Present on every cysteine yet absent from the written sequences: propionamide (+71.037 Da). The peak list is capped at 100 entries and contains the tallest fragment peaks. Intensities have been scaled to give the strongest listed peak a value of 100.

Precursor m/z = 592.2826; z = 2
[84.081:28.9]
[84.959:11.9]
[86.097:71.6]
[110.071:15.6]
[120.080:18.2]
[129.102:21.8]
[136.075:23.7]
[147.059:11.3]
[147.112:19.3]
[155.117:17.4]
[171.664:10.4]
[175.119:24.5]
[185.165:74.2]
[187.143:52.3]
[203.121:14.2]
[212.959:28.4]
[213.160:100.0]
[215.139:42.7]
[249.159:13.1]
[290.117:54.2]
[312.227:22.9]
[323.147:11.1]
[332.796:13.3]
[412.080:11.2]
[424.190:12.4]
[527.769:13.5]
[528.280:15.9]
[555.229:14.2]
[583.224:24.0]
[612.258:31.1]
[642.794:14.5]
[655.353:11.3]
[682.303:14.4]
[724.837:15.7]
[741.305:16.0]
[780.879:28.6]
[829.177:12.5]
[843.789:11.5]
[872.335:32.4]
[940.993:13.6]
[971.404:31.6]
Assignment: VLVMEGAGHPC [very strong]
Modifications: only the fixed ones
Monoisotopic mass: 1182.5526 Da
Precursor error: -1.6 ppm
Explained intensity: 46%
Backbone bonds with an ion: 6 of 10
Neutral mass: 1182.551 Da
Cleavage: one end was not made by the enzyme
Stretches of unproven order: V1-L2, A7-H9, P10-C11
Peak assignments: 290.117 is y2, 555.229 is y5, 612.258 is y6, 741.305 is y7, 872.335 is y8, 971.404 is y9, 213.160 is b2, 312.227 is b3, 185.165 is a2, 323.147 is internal GAGH, 86.097 is imm. L/I, 110.071 is imm. H

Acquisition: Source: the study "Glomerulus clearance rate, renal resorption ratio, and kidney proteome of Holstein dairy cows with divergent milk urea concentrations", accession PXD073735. Source species: Bos taurus. Proteins were cut into peptides with trypsin. The experiment used Q Exactive HF as its mass spectrometer.